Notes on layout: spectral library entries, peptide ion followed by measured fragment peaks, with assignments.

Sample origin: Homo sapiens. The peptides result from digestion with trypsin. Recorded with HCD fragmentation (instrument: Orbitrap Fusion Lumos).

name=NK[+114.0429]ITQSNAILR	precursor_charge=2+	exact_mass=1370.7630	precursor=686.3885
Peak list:
129.102   4
175.118   5 (y1)
178.207   9
178.227   9
243.145   6
253.129   6
271.140   8
288.201   6 (y2)
300.166   3
312.166   5
340.162   7 (b2-NH3)
356.231   8 (int K[+114.0429]I)
357.188   35 (b2)
366.212   5
384.226   3
401.287   4 (y3)
425.249   5
435.235   3
452.259   4 (b3-H2O)
453.248   7 (b3-NH3)
470.272   21 (b3)
472.322   4 (y4)
571.323   3 (b4)
577.332   3
586.368   6 (y5)
620.368   3
625.348   3
625.852   4
629.366   8 (y10^2)
634.359   8
673.399   24 (y6)
678.376   4
801.457   20 (y7)
884.513   3
885.477   3 (y8-NH3)
902.504   100 (y8)
902.709   4
998.565   5 (y9-NH3)
1015.587   85 (y9)
1025.565   3
Certainty: 99%

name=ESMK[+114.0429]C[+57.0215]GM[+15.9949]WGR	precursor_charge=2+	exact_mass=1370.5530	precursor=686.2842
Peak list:
136.900   9
150.606   12
150.620   10
178.220   100
189.493   13
189.514   11
232.139   23 (y2)
418.218   19 (y3)
480.733   14
512.724   43 (y7^2)
558.279   22 (y5-CH4SO)
572.244   29 (b4-H2O)
578.246   28 (y8^2)
588.260   17
620.258   34
622.280   56 (y5)
623.266   22
645.283   24
648.774   24
654.292   17
677.282   47 (precursor-H2O^2)
718.308   50 (y6-CH4SO)
782.310   84 (y6)
871.706   15
1015.494   45
1024.453   24 (y7)
Certainty: 99%

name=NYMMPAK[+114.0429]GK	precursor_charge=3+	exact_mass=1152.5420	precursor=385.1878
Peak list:
110.071   29
113.759   7
115.050   9
120.080   14
124.180   7
129.102   34 (y1-H2O)
130.086   20 (y1-NH3)
131.163   7
136.075   28 (Imm-Y)
141.102   16
147.112   26 (y1)
163.207   9
175.119   29
178.203   22
178.222   100
217.649   9
244.165   10
250.119   15 (a2)
272.171   14
273.183   11
307.680   13 (y5^2)
310.453   10
312.167   18
334.725   20
405.436   11
409.154   16 (b3)
439.173   39
446.272   18 (y3)
447.252   16
468.923   14
552.255   21
585.376   34
614.364   26 (y5)
862.797   11
1093.715   12
Certainty: 95%